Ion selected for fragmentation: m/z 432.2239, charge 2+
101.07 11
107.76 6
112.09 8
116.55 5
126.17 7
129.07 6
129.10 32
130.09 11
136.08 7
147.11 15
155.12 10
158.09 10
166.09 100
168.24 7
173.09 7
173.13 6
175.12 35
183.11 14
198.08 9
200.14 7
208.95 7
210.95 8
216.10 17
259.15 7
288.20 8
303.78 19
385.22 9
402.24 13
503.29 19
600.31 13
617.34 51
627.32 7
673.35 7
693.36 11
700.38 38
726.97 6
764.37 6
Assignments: 617.34: y5 | 700.38: y6-CH4SO | 175.12: y1 | 503.29: y4 | 183.11: b2-CH4SO | 600.31: y5-NH3 | 402.24: y3 | 158.09: y1-NH3 | 385.22: y3-NH3 | 288.20: y2 | 112.09: immonium R-NH3 | 764.37: y6
Top candidate: VM[+15.9949]NTNLR 99%
Intensity explained: 40%; Precursor neutral mass: 862.433 Da

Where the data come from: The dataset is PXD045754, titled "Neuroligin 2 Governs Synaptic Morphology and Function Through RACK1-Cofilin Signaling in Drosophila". Sample from Drosophila melanogaster. Sample conditions: extract: affinity pull-down. Protease for the digest: trypsin. Instrument: Q Exactive (fragmentation by HCD).